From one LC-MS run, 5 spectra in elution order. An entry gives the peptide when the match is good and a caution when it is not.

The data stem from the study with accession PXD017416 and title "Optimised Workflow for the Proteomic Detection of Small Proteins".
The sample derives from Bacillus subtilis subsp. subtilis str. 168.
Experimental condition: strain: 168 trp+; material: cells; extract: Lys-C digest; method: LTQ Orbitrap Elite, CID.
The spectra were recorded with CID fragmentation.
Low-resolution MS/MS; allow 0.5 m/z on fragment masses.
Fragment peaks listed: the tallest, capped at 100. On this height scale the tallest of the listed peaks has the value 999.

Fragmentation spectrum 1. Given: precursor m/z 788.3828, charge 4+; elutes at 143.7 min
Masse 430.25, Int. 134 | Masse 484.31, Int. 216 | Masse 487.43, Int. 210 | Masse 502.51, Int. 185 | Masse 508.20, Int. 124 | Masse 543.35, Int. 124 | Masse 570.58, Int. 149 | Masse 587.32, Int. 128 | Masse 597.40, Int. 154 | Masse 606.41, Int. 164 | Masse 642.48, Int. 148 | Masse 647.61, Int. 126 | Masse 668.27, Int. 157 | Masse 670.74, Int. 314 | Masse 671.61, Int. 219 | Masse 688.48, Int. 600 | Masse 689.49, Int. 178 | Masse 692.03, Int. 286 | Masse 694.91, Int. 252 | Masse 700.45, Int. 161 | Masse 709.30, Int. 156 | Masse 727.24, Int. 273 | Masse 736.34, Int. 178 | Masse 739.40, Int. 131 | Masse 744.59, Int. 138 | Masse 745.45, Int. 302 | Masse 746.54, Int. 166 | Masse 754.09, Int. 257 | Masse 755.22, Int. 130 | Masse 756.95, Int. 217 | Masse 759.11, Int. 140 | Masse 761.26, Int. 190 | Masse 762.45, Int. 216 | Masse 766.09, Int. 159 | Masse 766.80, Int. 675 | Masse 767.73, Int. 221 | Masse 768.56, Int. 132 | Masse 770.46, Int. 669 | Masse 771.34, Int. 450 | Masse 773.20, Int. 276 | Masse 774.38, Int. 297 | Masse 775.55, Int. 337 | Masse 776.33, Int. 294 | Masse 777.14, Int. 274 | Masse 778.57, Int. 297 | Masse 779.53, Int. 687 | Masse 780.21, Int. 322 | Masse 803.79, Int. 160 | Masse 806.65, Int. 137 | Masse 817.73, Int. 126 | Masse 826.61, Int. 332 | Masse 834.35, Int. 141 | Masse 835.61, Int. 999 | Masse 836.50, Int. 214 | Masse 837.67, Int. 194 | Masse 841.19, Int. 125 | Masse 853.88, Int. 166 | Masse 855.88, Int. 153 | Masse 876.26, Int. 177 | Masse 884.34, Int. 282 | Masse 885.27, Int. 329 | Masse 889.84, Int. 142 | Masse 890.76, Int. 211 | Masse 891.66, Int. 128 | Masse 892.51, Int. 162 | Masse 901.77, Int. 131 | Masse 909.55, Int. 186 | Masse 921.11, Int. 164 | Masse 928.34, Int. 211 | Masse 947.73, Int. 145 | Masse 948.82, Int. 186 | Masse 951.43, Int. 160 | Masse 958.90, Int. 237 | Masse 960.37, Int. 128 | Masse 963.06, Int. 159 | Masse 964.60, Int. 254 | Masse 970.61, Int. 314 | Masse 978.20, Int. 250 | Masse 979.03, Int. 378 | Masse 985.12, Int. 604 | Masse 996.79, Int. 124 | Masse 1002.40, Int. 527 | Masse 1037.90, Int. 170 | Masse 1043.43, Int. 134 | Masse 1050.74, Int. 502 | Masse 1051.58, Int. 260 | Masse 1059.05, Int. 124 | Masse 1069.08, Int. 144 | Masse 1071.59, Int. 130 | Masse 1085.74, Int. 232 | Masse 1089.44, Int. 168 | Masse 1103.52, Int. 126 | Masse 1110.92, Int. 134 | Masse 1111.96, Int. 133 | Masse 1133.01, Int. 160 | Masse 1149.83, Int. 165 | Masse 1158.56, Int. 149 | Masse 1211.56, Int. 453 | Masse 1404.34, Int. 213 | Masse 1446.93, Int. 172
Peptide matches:
1) VVTYDFARLMDGATEVK(carb)C(cam)SEFGEELIK (prob. 90%)
Mass error: -0.9 ppm
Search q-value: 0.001
Protein: Isocitrate dehydrogenase [NADP] (icd, P39126)
Taxon: Bacillus subtilis
What each peak is: 502.51 is y4+, 688.48 is y6+, 689.49 is y6+ isotope, 826.61 is b15-H2O++, 835.61 is y7+ or b15++, 885.27 is b16++, 964.60 is y8+, 970.61 is b17++, 978.20 is y17++, 985.12 is y25+++, 1002.40 is b26+++, 1050.74 is b18++, 1158.56 is b20++, 1211.56 is y10+

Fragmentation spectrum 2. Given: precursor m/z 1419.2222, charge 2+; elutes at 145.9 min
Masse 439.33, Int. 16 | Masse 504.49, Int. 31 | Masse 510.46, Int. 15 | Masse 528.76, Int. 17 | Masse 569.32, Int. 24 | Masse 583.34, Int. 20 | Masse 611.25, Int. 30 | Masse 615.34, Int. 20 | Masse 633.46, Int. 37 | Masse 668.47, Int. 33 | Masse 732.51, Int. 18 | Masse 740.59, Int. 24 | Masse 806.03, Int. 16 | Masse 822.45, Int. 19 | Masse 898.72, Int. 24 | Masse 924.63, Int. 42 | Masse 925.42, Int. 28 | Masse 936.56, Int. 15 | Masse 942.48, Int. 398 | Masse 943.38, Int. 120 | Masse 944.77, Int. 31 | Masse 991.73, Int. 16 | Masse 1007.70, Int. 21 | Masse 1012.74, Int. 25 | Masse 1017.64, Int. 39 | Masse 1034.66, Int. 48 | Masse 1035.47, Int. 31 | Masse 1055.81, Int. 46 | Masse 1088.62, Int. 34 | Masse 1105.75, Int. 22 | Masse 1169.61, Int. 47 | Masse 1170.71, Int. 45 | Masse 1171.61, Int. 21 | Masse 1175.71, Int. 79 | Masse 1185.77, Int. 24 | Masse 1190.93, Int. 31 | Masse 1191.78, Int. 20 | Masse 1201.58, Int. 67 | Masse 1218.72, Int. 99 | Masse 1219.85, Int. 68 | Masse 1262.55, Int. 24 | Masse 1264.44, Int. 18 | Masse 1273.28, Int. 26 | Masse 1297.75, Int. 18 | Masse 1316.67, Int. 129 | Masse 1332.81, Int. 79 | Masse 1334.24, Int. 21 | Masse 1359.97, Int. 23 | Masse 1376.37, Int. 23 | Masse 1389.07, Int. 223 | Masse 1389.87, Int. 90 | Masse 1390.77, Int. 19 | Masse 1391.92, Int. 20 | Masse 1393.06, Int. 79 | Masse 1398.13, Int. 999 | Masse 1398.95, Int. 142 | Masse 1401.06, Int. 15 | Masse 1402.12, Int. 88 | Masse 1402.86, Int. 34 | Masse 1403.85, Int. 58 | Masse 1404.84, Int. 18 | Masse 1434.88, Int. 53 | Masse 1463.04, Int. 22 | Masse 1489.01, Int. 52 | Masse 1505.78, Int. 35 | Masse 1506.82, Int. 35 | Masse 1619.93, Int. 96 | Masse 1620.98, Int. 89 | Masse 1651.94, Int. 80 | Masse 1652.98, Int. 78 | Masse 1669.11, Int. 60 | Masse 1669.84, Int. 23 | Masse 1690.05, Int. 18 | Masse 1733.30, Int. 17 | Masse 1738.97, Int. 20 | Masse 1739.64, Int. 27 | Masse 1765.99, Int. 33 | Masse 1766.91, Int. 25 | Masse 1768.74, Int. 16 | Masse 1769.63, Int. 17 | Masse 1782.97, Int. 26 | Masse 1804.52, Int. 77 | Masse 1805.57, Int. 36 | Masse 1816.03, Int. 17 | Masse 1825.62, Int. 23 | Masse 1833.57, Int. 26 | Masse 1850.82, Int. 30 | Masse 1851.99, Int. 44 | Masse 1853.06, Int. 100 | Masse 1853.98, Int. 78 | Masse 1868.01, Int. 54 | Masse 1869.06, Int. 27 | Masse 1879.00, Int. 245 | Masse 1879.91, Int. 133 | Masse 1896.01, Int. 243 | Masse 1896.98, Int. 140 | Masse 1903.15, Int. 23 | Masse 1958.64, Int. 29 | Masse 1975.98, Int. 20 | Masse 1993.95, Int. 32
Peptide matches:
1) (carb)-YSGARDELVAISEAYNIPLVETQAGK (prob. 80%)
What each peak is: 504.49 is y5+, 615.34 is y6-H2O+, 633.46 is y6+, 732.51 is y7+, 822.45 is b7+, 924.63 is y9-H2O+, 942.48 is y9+, 943.38 is y9+ isotope, 1017.64 is b9-NH3+, 1034.66 is b9+, 1035.47 is b9+ isotope, 1055.81 is y10+, 1088.62 is b10-NH3+, 1105.75 is b10+, 1169.61 is y11+, 1201.58 is b11-NH3+, 1218.72 is b11+, 1219.85 is b11+ isotope, 1316.67 is y25++, 1332.81 is y12+, 1403.85 is y13+, 1404.84 is y13+ isotope, 1434.88 is b13+, 1505.78 is b14+, 1506.82 is b14+ isotope, 1619.93 is y15+, 1620.98 is y15+ isotope, 1651.94 is b15-NH3+, 1652.98 is b15-NH3+ isotope, 1765.99 is b16-NH3+, 1766.91 is b16-NH3+ isotope, 1782.97 is b16+, 1868.01 is a17+, 1879.00 is b17-NH3+, 1879.91 is b17-NH3+ isotope, 1896.01 is b17+, 1896.98 is b17+ isotope, 1903.15 is y18+, 1975.98 is b18-NH3+

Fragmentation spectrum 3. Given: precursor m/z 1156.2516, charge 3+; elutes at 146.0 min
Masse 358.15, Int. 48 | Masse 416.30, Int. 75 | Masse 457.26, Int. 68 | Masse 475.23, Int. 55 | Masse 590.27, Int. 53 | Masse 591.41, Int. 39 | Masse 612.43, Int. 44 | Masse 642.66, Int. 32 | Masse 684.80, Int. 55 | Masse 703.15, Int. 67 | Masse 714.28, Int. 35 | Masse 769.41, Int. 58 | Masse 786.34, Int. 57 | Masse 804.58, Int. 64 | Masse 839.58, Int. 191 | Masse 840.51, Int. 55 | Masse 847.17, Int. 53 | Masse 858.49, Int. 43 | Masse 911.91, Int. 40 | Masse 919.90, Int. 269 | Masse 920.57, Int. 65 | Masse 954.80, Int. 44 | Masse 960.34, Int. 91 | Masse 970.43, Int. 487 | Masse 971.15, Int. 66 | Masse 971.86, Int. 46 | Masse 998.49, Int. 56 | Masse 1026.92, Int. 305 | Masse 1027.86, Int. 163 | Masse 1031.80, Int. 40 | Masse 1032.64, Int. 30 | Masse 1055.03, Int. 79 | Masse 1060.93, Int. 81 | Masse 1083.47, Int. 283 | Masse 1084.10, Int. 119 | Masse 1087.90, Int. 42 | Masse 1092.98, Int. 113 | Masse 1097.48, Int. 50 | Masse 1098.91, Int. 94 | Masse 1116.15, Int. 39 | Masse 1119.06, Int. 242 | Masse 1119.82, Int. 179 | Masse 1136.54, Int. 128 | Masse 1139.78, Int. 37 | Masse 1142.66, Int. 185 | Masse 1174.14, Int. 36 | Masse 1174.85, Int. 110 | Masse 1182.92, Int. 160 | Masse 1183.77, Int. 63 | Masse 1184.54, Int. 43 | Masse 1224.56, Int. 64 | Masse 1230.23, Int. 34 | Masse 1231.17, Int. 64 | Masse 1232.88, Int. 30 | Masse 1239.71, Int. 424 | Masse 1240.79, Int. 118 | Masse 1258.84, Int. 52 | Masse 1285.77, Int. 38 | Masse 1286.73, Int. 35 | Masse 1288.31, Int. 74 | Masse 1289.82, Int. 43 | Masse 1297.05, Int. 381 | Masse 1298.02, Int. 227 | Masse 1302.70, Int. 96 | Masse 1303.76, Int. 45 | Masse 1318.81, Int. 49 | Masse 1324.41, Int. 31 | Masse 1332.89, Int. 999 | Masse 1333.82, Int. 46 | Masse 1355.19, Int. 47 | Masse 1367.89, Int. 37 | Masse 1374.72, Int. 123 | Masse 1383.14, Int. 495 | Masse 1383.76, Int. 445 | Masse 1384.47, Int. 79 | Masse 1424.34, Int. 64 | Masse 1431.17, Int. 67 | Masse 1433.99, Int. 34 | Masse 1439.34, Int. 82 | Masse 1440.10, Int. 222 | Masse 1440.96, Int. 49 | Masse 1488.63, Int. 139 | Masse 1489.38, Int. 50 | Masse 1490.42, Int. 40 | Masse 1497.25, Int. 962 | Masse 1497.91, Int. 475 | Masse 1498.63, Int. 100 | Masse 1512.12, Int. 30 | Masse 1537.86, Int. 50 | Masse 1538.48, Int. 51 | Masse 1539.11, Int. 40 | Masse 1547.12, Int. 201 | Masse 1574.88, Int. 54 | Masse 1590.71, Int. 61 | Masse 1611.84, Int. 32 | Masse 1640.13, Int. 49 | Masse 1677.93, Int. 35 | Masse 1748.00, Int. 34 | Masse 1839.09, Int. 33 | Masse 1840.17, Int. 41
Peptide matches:
1) (carb)-MNSVDLTADLQALLTC(cam)PNVRHNLSAAQLTEK (prob. 85%)
Mass error: -0.4 ppm
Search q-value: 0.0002
Protein: Phosphoenolpyruvate carboxykinase (ATP) (pckA, P54418)
Taxon: Bacillus subtilis
What each peak is: 358.15 is b3-H2O+, 457.26 is b4-H2O+, 475.23 is b4+, 590.27 is b5+, 786.34 is b7-H2O+, 839.58 is y15++, 919.90 is y16++, 960.34 is y9+, 970.43 is y17++, 1026.92 is y18++, 1083.47 is y19++, 1119.06 is y20++, 1182.92 is y21++, 1297.05 is y23++, 1302.70 is b12+, 1303.76 is b12+ isotope, 1367.89 is y12+, 1383.14 is y25++, 1439.34 is y26++, 1497.25 is y27++, 1611.84 is b15-H2O+, 1677.93 is y15+

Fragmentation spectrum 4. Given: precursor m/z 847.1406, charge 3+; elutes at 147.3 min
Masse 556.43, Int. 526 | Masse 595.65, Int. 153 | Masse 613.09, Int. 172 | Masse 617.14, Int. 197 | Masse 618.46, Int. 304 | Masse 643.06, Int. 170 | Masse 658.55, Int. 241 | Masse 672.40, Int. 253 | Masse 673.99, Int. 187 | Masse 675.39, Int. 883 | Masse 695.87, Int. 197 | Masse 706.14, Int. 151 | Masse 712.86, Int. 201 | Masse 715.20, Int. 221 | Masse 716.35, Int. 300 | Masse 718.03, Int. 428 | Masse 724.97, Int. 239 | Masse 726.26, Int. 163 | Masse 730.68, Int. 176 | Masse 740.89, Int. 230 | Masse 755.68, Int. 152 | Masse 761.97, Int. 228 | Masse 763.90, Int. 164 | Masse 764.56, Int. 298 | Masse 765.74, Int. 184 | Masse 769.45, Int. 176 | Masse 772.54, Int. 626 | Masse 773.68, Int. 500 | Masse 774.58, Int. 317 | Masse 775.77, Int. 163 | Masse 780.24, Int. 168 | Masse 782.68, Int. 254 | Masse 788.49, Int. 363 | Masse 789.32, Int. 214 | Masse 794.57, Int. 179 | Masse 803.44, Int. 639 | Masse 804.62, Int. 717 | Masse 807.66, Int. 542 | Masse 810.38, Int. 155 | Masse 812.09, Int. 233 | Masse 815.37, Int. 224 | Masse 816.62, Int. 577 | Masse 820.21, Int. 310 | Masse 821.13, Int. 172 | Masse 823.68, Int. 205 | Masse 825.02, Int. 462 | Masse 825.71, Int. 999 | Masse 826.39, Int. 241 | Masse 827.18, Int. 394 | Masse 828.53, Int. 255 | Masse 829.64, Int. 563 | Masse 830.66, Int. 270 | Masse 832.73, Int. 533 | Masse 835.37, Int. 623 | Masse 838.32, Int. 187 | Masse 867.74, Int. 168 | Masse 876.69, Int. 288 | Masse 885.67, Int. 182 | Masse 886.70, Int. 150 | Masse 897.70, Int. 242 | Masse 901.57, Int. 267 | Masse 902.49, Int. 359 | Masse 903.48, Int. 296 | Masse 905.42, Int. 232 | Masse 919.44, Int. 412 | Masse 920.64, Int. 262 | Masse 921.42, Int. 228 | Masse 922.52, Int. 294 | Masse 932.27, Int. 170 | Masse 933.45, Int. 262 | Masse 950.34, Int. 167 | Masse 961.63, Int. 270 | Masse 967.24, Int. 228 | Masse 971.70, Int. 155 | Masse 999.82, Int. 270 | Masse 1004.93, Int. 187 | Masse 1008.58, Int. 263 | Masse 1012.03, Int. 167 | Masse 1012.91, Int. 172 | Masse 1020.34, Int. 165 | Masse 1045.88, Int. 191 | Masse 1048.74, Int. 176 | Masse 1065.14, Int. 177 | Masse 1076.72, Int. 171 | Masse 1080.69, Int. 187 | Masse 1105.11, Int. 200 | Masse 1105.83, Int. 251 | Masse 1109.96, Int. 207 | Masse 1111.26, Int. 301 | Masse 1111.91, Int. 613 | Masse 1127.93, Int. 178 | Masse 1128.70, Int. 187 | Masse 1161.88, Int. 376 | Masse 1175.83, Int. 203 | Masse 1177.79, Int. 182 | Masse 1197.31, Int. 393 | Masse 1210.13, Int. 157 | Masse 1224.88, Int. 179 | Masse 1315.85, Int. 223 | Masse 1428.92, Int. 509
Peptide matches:
1) MGLTLTK(carb)SETPILPILIGDEGVAK (prob. 75%)
2) (carb)-MGLTLTKSETPILPILIGDEGVAK (prob. 10%)
Protein: 8-amino-7-oxononanoate synthase 1 (kbl, O31777)
Taxon: Bacillus subtilis
What each peak is for the leading candidate: 556.43 is y11++, 613.09 is y12++, 618.46 is y6+, 658.55 is b12++, 675.39 is y7+, 715.20 is b13++, 718.03 is y14++, 788.49 is y8+ or b7+, 820.21 is b15++, 867.74 is b16-H2O++ or y17-H2O++, 876.69 is y17++ or b16++, 901.57 is y9+, 961.63 is b18++, 1012.91 is y19++, 1111.91 is y11+ or b21++, 1161.88 is b22++, 1197.31 is b23++, 1224.88 is y12+, 1315.85 is b12+, 1428.92 is b13+

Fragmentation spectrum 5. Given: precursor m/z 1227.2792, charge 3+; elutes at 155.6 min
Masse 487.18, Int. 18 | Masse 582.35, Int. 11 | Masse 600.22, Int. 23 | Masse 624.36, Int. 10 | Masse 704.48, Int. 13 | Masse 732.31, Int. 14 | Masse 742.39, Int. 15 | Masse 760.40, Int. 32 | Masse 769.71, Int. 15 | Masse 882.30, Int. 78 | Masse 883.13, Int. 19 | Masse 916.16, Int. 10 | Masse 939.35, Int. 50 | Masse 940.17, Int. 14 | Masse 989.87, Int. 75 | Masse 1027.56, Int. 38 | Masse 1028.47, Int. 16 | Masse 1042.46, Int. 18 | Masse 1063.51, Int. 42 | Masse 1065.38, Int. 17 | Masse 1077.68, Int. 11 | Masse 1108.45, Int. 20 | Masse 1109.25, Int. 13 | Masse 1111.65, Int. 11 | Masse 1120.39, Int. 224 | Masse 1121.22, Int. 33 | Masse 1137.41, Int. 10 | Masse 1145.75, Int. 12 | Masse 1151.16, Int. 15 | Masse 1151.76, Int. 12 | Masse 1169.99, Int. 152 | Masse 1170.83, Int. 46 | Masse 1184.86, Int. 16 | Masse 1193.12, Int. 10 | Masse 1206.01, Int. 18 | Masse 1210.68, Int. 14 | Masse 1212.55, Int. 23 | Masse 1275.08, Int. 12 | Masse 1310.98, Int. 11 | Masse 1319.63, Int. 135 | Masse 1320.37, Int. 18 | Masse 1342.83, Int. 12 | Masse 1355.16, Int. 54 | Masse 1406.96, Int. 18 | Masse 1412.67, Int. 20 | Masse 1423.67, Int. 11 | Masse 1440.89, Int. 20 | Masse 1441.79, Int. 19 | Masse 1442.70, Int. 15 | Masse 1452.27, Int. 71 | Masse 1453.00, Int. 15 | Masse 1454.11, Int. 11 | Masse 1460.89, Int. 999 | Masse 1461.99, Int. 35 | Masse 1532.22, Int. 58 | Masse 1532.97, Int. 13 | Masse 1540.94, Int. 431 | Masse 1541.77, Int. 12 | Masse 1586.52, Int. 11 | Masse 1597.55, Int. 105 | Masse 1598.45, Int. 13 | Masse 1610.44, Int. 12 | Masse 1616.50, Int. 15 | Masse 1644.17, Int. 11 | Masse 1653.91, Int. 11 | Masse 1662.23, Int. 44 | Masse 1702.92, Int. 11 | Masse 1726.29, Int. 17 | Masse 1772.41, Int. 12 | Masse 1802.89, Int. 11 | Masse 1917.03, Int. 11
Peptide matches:
1) DIEELC(cam)PNAWLVNFTN(deam)PAGMVTEALLRYSNLK (prob. 50%)
What each peak is: 600.22 is b5+, 760.40 is b6+, 882.30 is y16++, 1027.56 is y27+++, 1120.39 is y20++, 1169.99 is y21++, 1319.63 is y23++, 1355.16 is y24++, 1460.89 is y26++, 1540.94 is y27++, 1597.55 is y28++, 1662.23 is y29++